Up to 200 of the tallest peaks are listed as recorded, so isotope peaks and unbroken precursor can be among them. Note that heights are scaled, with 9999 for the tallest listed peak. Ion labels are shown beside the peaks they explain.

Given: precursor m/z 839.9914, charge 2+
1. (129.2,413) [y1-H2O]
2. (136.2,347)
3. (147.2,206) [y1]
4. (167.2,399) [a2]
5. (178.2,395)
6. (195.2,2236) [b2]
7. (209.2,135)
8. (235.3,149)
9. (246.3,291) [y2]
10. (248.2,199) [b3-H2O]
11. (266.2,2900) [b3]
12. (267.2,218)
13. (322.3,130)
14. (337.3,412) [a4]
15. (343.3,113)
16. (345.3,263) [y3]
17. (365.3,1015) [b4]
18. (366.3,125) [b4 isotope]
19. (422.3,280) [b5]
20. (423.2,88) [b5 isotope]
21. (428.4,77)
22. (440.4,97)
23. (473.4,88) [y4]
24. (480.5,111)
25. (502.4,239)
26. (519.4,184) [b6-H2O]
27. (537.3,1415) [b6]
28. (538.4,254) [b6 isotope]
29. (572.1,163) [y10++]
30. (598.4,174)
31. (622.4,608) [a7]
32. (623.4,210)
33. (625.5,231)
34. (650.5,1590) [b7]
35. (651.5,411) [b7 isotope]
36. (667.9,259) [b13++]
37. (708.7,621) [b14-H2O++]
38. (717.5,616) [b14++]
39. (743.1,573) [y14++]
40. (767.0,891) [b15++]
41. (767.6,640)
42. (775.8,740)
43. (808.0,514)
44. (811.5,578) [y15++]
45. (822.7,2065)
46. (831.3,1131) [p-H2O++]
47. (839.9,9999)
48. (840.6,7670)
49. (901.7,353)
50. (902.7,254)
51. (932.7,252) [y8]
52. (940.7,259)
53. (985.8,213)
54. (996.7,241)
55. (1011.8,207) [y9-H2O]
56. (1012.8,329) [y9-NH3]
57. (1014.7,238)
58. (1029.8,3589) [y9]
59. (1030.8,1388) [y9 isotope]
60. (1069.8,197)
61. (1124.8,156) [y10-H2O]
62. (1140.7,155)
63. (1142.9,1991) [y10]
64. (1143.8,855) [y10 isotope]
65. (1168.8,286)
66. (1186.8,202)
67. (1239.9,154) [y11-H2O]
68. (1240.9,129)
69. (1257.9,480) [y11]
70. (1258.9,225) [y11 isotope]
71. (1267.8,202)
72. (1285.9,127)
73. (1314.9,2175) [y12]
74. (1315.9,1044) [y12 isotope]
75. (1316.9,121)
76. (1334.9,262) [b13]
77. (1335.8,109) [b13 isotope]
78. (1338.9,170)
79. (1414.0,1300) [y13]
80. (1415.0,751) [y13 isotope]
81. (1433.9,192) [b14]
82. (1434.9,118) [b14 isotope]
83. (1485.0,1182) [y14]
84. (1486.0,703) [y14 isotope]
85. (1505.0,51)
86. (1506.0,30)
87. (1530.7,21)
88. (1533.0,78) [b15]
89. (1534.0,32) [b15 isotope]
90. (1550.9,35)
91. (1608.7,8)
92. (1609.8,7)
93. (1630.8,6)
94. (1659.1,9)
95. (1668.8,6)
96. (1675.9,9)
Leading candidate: GHAVGDIPGVRFKVVK (0.99)
Modifications: none | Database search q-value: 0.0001 | Protein match: Small ribosomal subunit protein uS12 (RPS23, P62266) | Protein's organism: Homo sapiens | Order not shown by the fragments: G9-F12

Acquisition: Organism: Homo sapiens. The study asks which proteins associate with the CTP synthetase CTPS1. GFP-tagged CTPS1 or GFP alone was stably expressed in CTPS1-knockout HEK293T cells and pulled down with anti-GFP beads for interactor identification by LC-MS/MS, with four independent samples per bait. Recorded for this sample: strain: HEK293T; material: cells; extract: GFP-Trap immunoprecipitate, on-bead tryptic digest. The protease here was trypsin. Which instrument and fragmentation? Orbitrap Fusion and HCD. Fragment masses are of low resolution, good to about 0.5 m/z.